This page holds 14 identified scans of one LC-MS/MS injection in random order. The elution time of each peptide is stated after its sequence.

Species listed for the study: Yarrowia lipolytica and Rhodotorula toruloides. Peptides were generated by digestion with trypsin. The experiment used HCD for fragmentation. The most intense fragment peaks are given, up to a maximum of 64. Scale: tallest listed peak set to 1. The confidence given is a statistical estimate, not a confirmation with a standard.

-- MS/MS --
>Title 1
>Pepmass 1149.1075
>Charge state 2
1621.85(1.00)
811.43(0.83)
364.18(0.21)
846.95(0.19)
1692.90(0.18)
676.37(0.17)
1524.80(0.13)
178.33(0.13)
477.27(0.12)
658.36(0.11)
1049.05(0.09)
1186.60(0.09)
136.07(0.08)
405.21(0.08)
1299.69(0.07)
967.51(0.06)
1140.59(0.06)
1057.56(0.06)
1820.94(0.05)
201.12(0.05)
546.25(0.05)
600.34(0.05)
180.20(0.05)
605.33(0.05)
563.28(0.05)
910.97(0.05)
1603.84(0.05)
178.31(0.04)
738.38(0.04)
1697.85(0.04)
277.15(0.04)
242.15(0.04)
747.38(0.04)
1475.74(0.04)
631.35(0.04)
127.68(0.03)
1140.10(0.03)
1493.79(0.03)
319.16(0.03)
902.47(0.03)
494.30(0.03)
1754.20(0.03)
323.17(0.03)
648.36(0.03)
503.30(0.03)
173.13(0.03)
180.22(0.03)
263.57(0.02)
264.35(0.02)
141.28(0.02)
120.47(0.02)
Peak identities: 600.34 y5 | 1057.56 y9 | 1186.60 y10 | 1299.69 y11 | 1524.80 y13 | 1621.85 y14 | 811.43 y14++ | 1692.90 y15 | 846.95 y15++ | 1820.94 y16 | 910.97 y16++ | 967.51 y17++ | 1049.05 y18++ | 201.12 b2 | 364.18 b3 | 477.27 b4 | 605.33 b5 | 676.37 b6 | 1603.84 y14-H2O | 902.47 y16-NH3++ | 658.36 b6-H2O | 173.13 a2 | 1140.10 precursor-H2O++ | 1140.59 precursor-NH3++ | 242.15 internal LQ | 277.15 internal LY | 323.17 internal PPQ | 405.21 internal YLQ | 136.07 immonium Y
Peptide matches:
1) SLYLQAPPQLEEATRPNLEK: almost certain
Recorded at 65.7 min

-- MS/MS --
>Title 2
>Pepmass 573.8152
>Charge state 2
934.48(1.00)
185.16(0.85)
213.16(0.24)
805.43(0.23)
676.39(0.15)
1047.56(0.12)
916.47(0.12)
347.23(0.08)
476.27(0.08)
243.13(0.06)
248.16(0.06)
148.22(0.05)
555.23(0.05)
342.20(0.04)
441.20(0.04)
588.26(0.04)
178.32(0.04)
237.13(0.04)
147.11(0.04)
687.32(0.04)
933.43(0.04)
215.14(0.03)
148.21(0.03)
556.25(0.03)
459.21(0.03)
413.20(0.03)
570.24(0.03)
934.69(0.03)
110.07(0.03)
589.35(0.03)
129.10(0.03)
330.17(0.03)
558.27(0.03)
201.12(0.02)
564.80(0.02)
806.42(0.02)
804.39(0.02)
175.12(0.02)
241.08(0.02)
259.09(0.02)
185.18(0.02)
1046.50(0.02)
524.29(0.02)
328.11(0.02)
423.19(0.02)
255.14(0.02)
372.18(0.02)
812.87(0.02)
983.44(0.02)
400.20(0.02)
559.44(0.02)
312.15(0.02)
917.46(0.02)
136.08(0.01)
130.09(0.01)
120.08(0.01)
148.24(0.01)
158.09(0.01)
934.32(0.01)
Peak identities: 147.11 y1 | 248.16 y2 | 347.23 y3 | 476.27 y4 | 589.35 y5 | 676.39 y6 | 805.43 y7 | 934.48 y8 | 1047.56 y9 | 524.29 y9++ | 213.16 b2 | 342.20 b3 | 558.27 b5 | 129.10 y1-H2O | 130.09 y1-NH3 | 916.47 y8-H2O | 917.46 y8-NH3 | 185.16 a2 | 564.80 precursor-H2O++ | 201.12 internal SL | 215.14 internal IE-CO | 243.13 internal IE | 330.17 internal ESL | 372.18 internal IEE | 459.21 internal IEES
Peptide matches:
1) VIEESLEVTK: almost certain
Recorded at 41.9 min

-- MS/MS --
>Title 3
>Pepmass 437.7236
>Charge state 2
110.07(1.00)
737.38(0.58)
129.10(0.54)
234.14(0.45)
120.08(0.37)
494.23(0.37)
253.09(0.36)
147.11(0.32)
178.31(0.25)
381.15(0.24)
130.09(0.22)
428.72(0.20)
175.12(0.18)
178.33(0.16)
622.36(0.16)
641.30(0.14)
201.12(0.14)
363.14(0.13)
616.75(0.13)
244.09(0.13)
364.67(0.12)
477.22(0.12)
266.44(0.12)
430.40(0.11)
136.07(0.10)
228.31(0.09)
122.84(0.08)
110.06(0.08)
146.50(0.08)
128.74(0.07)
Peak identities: 147.11 y1 | 234.14 y2 | 622.36 y5 | 737.38 y6 | 253.09 b2 | 381.15 b3 | 494.23 b4 | 641.30 b5 | 364.67 b6++ | 129.10 y1-H2O | 130.09 y1-NH3 | 363.14 b3-H2O | 428.72 precursor-H2O++ | 244.09 internal DQ | 110.07 immonium H | 120.08 immonium F
Peptide matches:
1) HDQLFSK: almost certain
Recorded at 23.6 min

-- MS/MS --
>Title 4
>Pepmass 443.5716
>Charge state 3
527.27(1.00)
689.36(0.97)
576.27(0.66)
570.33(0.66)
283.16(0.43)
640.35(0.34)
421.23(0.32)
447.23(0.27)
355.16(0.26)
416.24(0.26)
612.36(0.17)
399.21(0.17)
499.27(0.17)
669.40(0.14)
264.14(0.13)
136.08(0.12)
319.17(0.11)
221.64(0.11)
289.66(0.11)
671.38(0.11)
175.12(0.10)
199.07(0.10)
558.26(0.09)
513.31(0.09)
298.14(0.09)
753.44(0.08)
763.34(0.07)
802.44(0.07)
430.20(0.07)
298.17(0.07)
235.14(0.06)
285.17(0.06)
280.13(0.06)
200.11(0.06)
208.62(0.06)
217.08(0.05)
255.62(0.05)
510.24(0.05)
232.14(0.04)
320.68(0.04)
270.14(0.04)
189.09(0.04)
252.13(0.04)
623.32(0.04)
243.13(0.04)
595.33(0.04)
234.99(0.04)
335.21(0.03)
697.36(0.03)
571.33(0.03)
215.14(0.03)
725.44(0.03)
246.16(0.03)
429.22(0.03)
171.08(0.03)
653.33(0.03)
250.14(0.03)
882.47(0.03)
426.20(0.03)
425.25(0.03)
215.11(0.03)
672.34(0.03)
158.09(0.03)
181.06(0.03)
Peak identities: 175.12 y1 | 232.14 y2 | 319.17 y3 | 447.23 y4 | 576.27 y5 | 689.36 y6 | 802.44 y7 | 285.17 b3 | 399.21 b4 | 200.11 b4++ | 527.27 b5 | 264.14 b5++ | 640.35 b6 | 320.68 b6++ | 753.44 b7 | 882.47 b8 | 158.09 y1-NH3 | 215.11 y2-NH3 | 429.22 y4-H2O | 430.20 y4-NH3 | 558.26 y5-H2O | 280.13 y5-NH3++ | 510.24 b5-NH3 | 255.62 b5-NH3++ | 623.32 b6-NH3 | 499.27 a5 | 612.36 a6 | 725.44 a7 | 215.14 internal LE-CO | 243.13 internal LE
Peptide matches:
1) RGANQILEQSGR: almost certain
Recorded at 24.1 min

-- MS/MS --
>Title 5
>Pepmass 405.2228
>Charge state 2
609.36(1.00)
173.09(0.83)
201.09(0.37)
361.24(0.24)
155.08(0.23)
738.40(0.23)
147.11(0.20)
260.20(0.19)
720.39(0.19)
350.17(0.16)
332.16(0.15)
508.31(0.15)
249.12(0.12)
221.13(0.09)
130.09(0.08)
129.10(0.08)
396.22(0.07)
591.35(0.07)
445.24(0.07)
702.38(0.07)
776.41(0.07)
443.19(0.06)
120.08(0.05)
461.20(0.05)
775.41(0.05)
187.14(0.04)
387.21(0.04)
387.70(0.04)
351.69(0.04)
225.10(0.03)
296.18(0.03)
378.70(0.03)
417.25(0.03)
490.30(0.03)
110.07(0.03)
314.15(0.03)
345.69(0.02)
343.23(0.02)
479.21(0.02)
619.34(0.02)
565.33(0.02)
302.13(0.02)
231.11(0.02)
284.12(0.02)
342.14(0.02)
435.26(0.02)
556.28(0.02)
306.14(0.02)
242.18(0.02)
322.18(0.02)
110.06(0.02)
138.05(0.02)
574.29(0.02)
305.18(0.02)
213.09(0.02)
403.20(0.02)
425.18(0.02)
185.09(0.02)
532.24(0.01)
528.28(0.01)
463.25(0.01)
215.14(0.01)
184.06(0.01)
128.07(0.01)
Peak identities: 147.11 y1 | 260.20 y2 | 361.24 y3 | 508.31 y4 | 609.36 y5 | 305.18 y5++ | 738.40 y6 | 201.09 b2 | 302.13 b3 | 129.10 y1-H2O | 130.09 y1-NH3 | 242.18 y2-H2O | 343.23 y3-H2O | 490.30 y4-H2O | 591.35 y5-H2O | 296.18 y5-H2O++ | 720.39 y6-H2O | 284.12 b3-H2O | 532.24 b5-H2O | 173.09 a2 | 396.22 precursor-H2O++ | 187.14 internal TI-CO | 215.14 internal TI | 221.13 internal TF-CO | 231.11 internal TF-H2O | 249.12 internal TF | 332.16 internal TFT-H2O | 350.17 internal TFT | 463.25 internal TFTI | 479.21 internal ETFT | 120.08 immonium F
Peptide matches:
1) AETFTIK: almost certain
Recorded at 36.1 min

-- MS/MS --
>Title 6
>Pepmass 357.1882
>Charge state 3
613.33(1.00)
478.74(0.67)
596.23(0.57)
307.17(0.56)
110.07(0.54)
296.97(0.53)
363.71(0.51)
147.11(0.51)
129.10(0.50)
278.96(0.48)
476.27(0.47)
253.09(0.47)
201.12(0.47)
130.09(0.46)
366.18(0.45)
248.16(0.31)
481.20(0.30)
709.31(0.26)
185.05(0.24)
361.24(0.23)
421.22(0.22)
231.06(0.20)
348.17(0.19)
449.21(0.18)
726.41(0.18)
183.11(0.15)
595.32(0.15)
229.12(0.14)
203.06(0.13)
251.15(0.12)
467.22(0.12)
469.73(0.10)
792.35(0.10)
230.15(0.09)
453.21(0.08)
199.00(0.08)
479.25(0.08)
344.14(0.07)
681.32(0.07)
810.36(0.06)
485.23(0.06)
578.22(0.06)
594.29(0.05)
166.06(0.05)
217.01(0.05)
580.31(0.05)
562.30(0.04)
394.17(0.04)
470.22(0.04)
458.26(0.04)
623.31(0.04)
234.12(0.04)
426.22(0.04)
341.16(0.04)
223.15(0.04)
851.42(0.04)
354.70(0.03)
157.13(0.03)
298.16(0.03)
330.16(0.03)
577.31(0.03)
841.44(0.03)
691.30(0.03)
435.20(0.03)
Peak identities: 147.11 y1 | 248.16 y2 | 361.24 y3 | 476.27 y4 | 613.33 y5 | 307.17 y5++ | 726.41 y6 | 363.71 y6++ | 841.44 y7 | 421.22 y7++ | 478.74 y8++ | 229.12 b2 | 344.14 b3 | 594.29 b5 | 709.31 b6 | 129.10 y1-H2O | 130.09 y1-NH3 | 230.15 y2-H2O | 458.26 y4-H2O | 595.32 y5-H2O | 298.16 y5-H2O++ | 354.70 y6-H2O++ | 469.73 y8-H2O++ | 470.22 y8-NH3++ | 691.30 b6-H2O | 201.12 a2 | 681.32 a6 | 203.06 internal DD-CO | 223.15 internal IH-CO | 231.06 internal DD | 251.15 internal IH | 253.09 internal HD | 330.16 internal DLT | 366.18 internal DIH | 467.22 internal HDLT | 481.20 internal DDIH | 110.07 immonium H
Peptide matches:
1) LDDIHDLTK: almost certain
Recorded at 36.1 min

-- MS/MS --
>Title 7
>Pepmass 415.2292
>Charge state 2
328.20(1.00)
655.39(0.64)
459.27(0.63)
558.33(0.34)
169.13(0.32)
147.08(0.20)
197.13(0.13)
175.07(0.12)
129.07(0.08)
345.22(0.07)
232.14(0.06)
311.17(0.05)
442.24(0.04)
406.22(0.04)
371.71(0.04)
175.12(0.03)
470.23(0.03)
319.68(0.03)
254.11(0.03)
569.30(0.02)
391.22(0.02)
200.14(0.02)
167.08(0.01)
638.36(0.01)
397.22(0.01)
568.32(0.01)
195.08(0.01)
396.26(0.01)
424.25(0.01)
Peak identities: 175.12 y1 | 232.14 y2 | 345.22 y3 | 459.27 y4 | 558.33 y5 | 655.39 y6 | 328.20 y6++ | 371.71 y7++ | 175.07 b2 | 442.24 y4-NH3 | 638.36 y6-NH3 | 319.68 y6-NH3++ | 254.11 b3-H2O | 147.08 a2 | 406.22 precursor-H2O++ | 169.13 internal PV-CO | 197.13 internal PV | 311.17 internal PVN
Peptide matches:
1) SSPVNIGR: almost certain
Recorded at 27.5 min

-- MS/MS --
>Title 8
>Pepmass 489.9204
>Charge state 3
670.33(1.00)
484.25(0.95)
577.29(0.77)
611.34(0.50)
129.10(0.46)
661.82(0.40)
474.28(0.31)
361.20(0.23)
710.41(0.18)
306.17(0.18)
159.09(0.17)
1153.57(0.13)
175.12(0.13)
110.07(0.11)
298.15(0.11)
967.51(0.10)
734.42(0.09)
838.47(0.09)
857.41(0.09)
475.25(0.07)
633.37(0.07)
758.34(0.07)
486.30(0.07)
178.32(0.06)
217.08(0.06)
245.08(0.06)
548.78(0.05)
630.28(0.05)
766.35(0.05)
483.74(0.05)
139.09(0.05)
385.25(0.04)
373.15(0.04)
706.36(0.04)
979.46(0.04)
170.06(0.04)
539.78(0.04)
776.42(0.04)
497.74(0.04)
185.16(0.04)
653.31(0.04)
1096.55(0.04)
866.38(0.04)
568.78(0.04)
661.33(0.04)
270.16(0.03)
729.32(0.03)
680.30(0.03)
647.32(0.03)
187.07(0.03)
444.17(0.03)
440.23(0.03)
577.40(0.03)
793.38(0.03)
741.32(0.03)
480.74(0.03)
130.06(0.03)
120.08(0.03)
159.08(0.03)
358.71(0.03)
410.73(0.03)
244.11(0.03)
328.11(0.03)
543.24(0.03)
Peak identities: 175.12 y1 | 361.20 y2 | 474.28 y3 | 611.34 y4 | 306.17 y4++ | 710.41 y5 | 838.47 y6 | 967.51 y7 | 1096.55 y8 | 548.78 y8++ | 1153.57 y9 | 577.29 y9++ | 670.33 y10++ | 758.34 b6 | 857.41 b7 | 497.74 b8++ | 647.32 b10++ | 475.25 y7-H2O++ | 539.78 y8-H2O++ | 568.78 y9-NH3++ | 661.33 y10-H2O++ | 661.82 y10-NH3++ | 298.15 b2-NH3 | 741.32 b6-NH3 | 484.25 precursor-NH3+++ | 159.08 internal GE-CO | 187.07 internal GE | 244.11 internal WG | 373.15 internal WGE | 444.17 internal GEEQ | 110.07 immonium H | 159.09 immonium W
Peptide matches:
1) KWGEEQVHIWR: almost certain
Recorded at 44.8 min

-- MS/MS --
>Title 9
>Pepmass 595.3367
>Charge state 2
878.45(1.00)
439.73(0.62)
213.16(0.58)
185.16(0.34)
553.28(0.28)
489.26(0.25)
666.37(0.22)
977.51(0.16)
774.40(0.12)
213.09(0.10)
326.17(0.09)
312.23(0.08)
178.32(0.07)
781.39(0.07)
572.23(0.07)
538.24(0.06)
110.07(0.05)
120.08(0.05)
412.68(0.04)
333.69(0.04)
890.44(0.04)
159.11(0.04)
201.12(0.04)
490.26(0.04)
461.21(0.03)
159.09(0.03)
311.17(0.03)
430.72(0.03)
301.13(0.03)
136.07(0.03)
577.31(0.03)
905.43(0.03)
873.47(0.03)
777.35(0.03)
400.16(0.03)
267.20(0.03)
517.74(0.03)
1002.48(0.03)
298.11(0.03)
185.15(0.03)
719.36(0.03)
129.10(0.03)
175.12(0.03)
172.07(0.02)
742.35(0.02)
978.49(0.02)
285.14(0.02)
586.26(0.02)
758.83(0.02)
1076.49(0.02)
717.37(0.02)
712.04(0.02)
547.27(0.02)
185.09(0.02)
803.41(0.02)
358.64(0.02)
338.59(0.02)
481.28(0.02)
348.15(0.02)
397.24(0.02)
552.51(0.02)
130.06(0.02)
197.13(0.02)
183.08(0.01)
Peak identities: 175.12 y1 | 553.28 y5 | 666.37 y6 | 333.69 y6++ | 781.39 y7 | 878.45 y8 | 439.73 y8++ | 977.51 y9 | 489.26 y9++ | 213.16 b2 | 312.23 b3 | 430.72 y8-H2O++ | 185.16 a2 | 185.09 internal PS | 197.13 internal VP | 213.09 internal PD | 326.17 internal PDL | 110.07 immonium H
Peptide matches:
1) VIVPDLPSHGR: almost certain
Recorded at 43.9 min

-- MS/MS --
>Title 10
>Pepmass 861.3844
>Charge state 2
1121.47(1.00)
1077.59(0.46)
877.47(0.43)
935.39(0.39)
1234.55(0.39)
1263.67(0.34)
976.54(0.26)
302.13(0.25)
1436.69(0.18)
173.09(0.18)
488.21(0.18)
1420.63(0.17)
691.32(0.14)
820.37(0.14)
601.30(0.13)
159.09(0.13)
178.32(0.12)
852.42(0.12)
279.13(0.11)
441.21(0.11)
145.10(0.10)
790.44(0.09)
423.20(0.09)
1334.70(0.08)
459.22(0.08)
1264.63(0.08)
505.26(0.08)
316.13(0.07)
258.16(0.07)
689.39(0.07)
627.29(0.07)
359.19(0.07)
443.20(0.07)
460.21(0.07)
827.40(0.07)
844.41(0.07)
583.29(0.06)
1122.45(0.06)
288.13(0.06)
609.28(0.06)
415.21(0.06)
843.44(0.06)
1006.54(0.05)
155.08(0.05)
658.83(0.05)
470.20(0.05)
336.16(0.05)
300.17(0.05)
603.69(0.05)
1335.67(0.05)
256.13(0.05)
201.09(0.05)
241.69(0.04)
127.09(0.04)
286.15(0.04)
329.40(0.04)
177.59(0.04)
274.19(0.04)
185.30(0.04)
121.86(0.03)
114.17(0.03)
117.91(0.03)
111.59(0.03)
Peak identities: 505.26 y5 | 691.32 y7 | 820.37 y8 | 935.39 y9 | 1121.47 y10 | 1234.55 y11 | 1420.63 y12 | 173.09 b2 | 302.13 b3 | 488.21 b4 | 601.30 b5 | 359.19 y3-H2O | 155.08 b2-H2O | 470.20 b4-H2O | 145.10 a2 | 460.21 a4 | 201.09 internal AE | 288.13 internal EW-CO | 300.17 internal WL | 316.13 internal EW | 159.09 immonium W
Peptide matches:
1) TAEWLWDEGEGAETK: almost certain
Recorded at 69.2 min

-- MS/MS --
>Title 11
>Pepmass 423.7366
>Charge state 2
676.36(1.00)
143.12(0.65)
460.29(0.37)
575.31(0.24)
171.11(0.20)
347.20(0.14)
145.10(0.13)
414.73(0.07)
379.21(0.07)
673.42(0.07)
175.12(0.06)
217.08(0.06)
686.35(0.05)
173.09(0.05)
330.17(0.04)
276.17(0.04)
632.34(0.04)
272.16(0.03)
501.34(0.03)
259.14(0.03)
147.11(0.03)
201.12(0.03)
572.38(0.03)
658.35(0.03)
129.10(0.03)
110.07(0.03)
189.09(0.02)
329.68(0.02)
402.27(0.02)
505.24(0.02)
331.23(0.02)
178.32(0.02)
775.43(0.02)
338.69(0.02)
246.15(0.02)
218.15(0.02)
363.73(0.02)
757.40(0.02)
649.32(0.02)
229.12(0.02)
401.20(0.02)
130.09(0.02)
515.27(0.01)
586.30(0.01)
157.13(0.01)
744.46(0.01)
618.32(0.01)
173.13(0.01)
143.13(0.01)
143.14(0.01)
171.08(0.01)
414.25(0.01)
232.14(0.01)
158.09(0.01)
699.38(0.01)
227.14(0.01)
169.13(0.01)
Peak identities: 175.12 y1 | 276.17 y2 | 347.20 y3 | 460.29 y4 | 575.31 y5 | 676.36 y6 | 338.69 y6++ | 775.43 y7 | 171.11 b2 | 272.16 b3 | 158.09 y1-NH3 | 259.14 y2-NH3 | 658.35 y6-H2O | 329.68 y6-H2O++ | 330.17 y6-NH3++ | 379.21 y7-H2O++ | 143.12 a2 | 414.73 precursor-H2O++ | 173.13 internal VT-CO | 189.09 internal TD-CO | 201.12 internal VT | 217.08 internal TD | 229.12 internal DL | 401.20 internal TDLA
Peptide matches:
1) AVTDLATR: almost certain
Probable co-eluting peptide: TATAVALAK (2+, m/z 423.26): 147.11 y1 | 173.09 b2 | 218.15 y2 | 331.23 y3 | 402.27 y4 | 501.34 y5 | 572.38 y6 | 673.42 y7 | 744.46 y8
Recorded at 29.2 min

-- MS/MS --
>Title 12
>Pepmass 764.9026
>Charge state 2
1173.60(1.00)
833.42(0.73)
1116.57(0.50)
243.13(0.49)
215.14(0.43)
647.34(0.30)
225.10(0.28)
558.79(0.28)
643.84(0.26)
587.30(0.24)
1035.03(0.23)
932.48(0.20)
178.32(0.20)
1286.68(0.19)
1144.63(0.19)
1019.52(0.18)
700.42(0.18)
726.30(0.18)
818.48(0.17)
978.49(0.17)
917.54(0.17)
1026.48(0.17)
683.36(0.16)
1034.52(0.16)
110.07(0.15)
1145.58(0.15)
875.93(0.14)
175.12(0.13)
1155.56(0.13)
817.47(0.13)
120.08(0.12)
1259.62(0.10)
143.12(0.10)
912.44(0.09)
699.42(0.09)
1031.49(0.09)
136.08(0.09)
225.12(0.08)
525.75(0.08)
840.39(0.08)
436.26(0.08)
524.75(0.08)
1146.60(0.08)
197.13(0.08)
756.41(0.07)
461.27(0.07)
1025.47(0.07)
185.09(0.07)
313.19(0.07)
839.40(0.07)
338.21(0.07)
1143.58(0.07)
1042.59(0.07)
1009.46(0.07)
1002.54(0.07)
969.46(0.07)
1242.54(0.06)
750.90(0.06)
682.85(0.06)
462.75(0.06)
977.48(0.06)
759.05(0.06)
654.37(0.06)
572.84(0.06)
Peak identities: 461.27 y4 | 647.34 y6 | 833.42 y7 | 932.48 y8 | 1019.52 y9 | 1116.57 y10 | 558.79 y10++ | 1173.60 y11 | 587.30 y11++ | 1286.68 y12 | 643.84 y12++ | 243.13 b2 | 1155.56 b11 | 225.12 b2-H2O | 338.21 b3-H2O | 215.14 a2 | 185.09 internal PS
Peptide matches:
1) ELIGPSVWGESNIK: almost certain
Recorded at 67.2 min

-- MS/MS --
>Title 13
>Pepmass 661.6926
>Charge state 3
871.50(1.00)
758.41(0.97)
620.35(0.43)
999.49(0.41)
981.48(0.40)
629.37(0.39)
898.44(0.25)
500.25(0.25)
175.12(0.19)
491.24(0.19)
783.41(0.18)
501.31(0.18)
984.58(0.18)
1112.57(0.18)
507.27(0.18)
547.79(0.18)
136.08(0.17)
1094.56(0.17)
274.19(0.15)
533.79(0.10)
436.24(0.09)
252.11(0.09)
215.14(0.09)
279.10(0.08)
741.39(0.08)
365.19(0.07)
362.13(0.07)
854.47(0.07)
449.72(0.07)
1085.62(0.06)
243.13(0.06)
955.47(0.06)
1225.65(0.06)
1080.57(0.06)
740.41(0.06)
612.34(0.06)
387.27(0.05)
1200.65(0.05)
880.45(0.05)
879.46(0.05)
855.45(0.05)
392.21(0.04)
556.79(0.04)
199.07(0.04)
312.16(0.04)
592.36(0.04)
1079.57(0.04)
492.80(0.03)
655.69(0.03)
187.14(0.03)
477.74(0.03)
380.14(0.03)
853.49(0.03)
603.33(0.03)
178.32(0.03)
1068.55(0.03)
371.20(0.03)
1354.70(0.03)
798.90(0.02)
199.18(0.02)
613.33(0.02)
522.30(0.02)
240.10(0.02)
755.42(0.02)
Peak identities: 175.12 y1 | 274.19 y2 | 387.27 y3 | 501.31 y4 | 629.37 y5 | 758.41 y6 | 871.50 y7 | 984.58 y8 | 492.80 y8++ | 1085.62 y9 | 1200.65 y10 | 252.11 b2 | 365.19 b3 | 507.27 b5 | 620.35 b6 | 783.41 b7 | 392.21 b7++ | 898.44 b8 | 449.72 b8++ | 999.49 b9 | 500.25 b9++ | 1112.57 b10 | 556.79 b10++ | 1225.65 b11 | 613.33 b11++ | 1354.70 b12 | 798.90 b14++ | 855.45 b15++ | 612.34 y5-NH3 | 740.41 y6-H2O | 741.39 y6-NH3 | 371.20 y6-NH3++ | 853.49 y7-H2O | 854.47 y7-NH3 | 603.33 b6-NH3 | 981.48 b9-H2O | 491.24 b9-H2O++ | 1094.56 b10-H2O | 547.79 b10-H2O++ | 592.36 a6 | 755.42 a7 | 655.69 precursor-H2O+++ | 187.14 internal TL-CO | 215.14 internal TL | 243.13 internal LE | 279.10 internal YD | 362.13 internal YDT-H2O | 380.14 internal YDT | 136.08 immonium Y
Peptide matches:
1) NHLAALYDTLLEQNLVR: almost certain
Recorded at 81.6 min

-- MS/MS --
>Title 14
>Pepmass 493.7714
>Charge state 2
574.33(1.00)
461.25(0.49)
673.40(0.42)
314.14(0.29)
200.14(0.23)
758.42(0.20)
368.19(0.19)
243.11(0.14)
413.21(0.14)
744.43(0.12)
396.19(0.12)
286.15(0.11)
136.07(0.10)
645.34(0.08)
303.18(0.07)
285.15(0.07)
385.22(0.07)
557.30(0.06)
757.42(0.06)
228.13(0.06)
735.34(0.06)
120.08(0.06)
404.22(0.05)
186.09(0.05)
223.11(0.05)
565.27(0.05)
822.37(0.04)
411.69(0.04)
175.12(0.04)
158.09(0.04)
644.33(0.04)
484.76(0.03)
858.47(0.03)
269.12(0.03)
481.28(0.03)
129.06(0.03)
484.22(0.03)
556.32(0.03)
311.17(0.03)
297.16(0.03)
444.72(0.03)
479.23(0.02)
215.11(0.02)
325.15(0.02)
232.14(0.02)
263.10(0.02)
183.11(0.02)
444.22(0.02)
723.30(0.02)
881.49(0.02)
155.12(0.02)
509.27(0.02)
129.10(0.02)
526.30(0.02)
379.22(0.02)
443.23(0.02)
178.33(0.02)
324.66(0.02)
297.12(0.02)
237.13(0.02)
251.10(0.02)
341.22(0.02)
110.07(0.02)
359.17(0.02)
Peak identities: 175.12 y1 | 232.14 y2 | 303.18 y3 | 404.22 y4 | 461.25 y5 | 574.33 y6 | 673.40 y7 | 744.43 y8 | 858.47 y9 | 129.06 b2 | 243.11 b3 | 314.14 b4 | 413.21 b5 | 526.30 b6 | 158.09 y1-NH3 | 286.15 y3-NH3 | 443.23 y5-H2O | 444.22 y5-NH3 | 556.32 y6-H2O | 557.30 y6-NH3 | 297.12 b4-NH3 | 396.19 b5-NH3 | 509.27 b6-NH3 | 215.11 a3 | 385.22 a5 | 484.76 precursor-H2O++ | 186.09 internal AN | 285.15 internal NAV | 341.22 internal AVIG
Peptide matches:
1) GANAVIGTAGR: almost certain
Recorded at 26.2 min